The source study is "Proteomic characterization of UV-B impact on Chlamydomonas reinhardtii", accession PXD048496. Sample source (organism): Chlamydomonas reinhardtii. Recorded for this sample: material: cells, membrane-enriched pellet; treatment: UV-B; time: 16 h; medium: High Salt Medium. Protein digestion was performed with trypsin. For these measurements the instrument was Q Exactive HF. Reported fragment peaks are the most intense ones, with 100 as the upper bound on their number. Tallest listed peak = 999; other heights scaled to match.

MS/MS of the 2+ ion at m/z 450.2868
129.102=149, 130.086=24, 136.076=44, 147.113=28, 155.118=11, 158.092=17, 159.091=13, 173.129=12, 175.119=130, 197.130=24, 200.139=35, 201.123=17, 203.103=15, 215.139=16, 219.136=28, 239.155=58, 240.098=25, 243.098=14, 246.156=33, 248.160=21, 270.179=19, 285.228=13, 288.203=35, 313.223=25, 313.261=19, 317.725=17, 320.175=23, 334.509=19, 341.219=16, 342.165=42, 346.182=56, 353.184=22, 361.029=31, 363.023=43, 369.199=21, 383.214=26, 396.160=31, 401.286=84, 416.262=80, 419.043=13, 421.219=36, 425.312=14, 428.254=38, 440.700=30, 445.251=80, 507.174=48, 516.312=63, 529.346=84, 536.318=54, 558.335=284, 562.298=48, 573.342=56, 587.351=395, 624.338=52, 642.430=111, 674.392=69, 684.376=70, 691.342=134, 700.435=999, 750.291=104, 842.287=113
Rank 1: AKLADLLR, 99%
Mods: none
Precursor error: -1.1 ppm
Intensity explained: 42%
Cleavages seen: 6 of 7
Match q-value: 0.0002
From protein: Histidine kinase/HSP90-like ATPase domain-containing protein (CHLRE_09g386750v5, A8J1U1)
Residues: 430-437
Taxon: Chlamydomonas reinhardtii
Order not fixed by the main ion series: A1-K2
Explained peaks:
* 158.092 = y1-NH3
* 175.119 = y1
* 200.139 = b2
* 285.228 = a3
* 288.203 = y2
* 313.223 = b3
* 401.286 = y3
* 516.312 = y4
* 587.351 = y5
* 700.435 = y6